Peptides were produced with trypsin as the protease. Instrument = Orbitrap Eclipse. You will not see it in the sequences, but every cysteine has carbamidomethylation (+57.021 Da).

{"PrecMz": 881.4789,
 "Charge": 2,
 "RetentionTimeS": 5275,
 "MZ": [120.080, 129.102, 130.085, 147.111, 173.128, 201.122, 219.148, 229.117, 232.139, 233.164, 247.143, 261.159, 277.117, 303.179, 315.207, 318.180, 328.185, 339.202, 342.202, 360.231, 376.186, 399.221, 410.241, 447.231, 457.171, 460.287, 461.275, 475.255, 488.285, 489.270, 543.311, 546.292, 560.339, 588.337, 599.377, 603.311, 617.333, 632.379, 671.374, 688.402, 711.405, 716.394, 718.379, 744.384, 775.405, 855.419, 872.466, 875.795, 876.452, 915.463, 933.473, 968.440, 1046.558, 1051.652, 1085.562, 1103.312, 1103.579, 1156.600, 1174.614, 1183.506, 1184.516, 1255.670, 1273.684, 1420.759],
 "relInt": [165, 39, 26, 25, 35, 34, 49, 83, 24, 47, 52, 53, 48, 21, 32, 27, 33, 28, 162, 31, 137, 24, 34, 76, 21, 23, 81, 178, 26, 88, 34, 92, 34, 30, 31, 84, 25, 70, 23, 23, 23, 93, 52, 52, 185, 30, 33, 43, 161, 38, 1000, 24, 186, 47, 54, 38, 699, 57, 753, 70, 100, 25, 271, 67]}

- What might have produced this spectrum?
  IDIFVAGIGTGGTISGAGR
Certainty: 99%
Other possibilities: nothing close

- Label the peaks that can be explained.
  120.08: Imm-F
201.12: a2+
219.15: internal-FV-CO
229.12: b2+
232.14: y2+
233.16: internal-IF-CO
247.14: internal-FV
261.16: internal-IF
303.18: y3+
318.18: internal-FVA
342.20: b3+
376.19: internal-DIF
447.23: y5+
461.28: a4+
475.26: internal-DIFV
489.27: b4+
588.34: b5+
688.40: a7+
716.39: b7+
718.38: y8+
775.41: y9+
872.47: parent-H2O++
876.45: y10+
915.46: y11-H2O+
933.47: y11+
1046.56: y12+
1085.56: y13-H2O+
1103.58: y13+
1156.60: y14-H2O+
1174.61: y14+
1255.67: y15-H2O+
1273.68: y15+
1420.76: y16+